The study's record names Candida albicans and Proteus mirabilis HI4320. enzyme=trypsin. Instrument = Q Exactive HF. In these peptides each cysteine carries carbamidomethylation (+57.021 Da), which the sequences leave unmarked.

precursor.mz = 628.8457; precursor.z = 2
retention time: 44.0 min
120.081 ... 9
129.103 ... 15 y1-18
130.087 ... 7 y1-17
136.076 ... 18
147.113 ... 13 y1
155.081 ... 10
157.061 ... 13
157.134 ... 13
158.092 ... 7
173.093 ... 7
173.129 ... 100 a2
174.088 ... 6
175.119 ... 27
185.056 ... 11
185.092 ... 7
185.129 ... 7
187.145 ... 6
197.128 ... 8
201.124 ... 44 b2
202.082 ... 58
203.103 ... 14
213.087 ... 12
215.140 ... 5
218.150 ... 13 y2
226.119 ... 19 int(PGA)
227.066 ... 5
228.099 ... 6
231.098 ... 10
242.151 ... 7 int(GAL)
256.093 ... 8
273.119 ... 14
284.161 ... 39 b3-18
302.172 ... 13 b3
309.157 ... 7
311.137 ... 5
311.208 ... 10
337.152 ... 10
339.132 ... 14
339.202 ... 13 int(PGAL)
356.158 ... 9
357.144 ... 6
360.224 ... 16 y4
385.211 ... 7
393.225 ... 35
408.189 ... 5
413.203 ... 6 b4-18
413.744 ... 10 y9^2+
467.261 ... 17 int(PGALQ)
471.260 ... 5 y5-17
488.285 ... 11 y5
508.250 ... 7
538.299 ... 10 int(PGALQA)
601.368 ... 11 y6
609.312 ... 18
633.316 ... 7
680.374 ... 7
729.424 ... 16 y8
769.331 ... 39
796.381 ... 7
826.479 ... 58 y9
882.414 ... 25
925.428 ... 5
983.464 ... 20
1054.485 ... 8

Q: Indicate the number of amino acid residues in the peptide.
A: Residue count: 13.

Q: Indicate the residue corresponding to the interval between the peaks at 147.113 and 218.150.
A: With a residue mass of 71.037, alanine (A) matches the gap of 71.037.

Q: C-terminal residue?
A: The residue is lysine (K).

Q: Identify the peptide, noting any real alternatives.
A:
1) SLTEPGALQAAAK: near certain
Further peaks fit a co-eluting peptide: SNATLCTDAFR, charge 2, m/z 628.29; its peaks: y1 175.119, b2 202.082, b3 273.119, y3 393.225, y4 508.250, y6 769.331, y7 882.414, y8 983.464